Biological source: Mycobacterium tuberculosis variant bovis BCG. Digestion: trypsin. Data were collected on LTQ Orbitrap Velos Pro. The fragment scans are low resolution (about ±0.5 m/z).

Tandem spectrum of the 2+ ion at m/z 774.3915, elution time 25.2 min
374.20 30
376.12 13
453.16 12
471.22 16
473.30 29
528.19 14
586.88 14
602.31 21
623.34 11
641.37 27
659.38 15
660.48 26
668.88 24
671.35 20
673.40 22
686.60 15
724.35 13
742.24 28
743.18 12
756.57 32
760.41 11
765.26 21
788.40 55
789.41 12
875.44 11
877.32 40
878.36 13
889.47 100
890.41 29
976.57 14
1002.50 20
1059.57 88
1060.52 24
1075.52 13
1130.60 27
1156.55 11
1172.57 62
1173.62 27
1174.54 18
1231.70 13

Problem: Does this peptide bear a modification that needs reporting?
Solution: No, none to report.

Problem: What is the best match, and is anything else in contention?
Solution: SASATAGLTDAEVAQR
Probability: 0.99

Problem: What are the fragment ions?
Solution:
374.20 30 y3
376.12 13 ?
453.16 12 ?
471.22 16 b6-H2O
473.30 29 y4
528.19 14 b7-H2O
586.88 14 ?
602.31 21 y5
623.34 11 ?
641.37 27 b8-H2O
659.38 15 b8
660.48 26 ?
668.88 24 ?
671.35 20 ?
673.40 22 y6
686.60 15 ?
724.35 13 ?
742.24 28 ?
743.18 12 ?
756.57 32 ?
760.41 11 b9
765.26 21 precursor-H2O++
788.40 55 y7
789.41 12 y7 13C
875.44 11 b10
877.32 40 ?
878.36 13 ?
889.47 100 y8
890.41 29 y8 13C
976.57 14 ?
1002.50 20 y9
1059.57 88 y10
1060.52 24 y10 13C
1075.52 13 b12
1130.60 27 y11
1156.55 11 b13-H2O
1172.57 62 ?
1173.62 27 ?
1174.54 18 ?
1231.70 13 y12